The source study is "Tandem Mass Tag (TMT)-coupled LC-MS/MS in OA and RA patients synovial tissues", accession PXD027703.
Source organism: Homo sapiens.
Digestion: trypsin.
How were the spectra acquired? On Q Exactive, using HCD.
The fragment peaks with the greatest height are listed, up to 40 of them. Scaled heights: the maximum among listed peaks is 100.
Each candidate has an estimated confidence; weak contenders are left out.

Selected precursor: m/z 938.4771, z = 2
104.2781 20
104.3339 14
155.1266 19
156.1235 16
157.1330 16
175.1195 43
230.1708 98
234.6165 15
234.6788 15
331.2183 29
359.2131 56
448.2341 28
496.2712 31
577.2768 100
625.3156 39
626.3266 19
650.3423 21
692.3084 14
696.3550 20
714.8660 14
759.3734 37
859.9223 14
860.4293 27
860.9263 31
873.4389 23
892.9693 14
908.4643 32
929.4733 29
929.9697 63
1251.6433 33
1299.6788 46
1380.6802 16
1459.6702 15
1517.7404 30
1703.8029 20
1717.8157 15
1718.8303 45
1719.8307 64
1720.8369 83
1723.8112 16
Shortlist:
1. [+229.1629]-EHEAMK[+229.1629]DELC[+57.0215]R (confidence 99%)
Modified residues: a TMT 6/10/11-plex tag on the N-terminus, a TMT 6/10/11-plex tag on K6 and carbamidomethylation on C10
Formula: C72[13C]8H132N20[15N]2O25S2
Error: +0.6 ppm
Explained intensity: 60%
Cleavages seen: 8 of 10
Organism: Homo sapiens
Observed mass: 1874.940 Da
Order taken from the database: M5-K6, L9-C10
Annotation:
y1 175.1195
intact tag 230.1708
a1 331.2183
b1 359.2131
y3 448.2341
b2 496.2712
y4 577.2768
b3 625.3156
y8++ 626.3266
b7++ 650.3423
y5 692.3084
b4 696.3550
b8++ 714.8660
y10++ 759.3734
p-H2O++ 929.4733
p-NH3++ 929.9697
y8 1251.6433
b7 1299.6788
y9 1380.6802
y10 1517.7404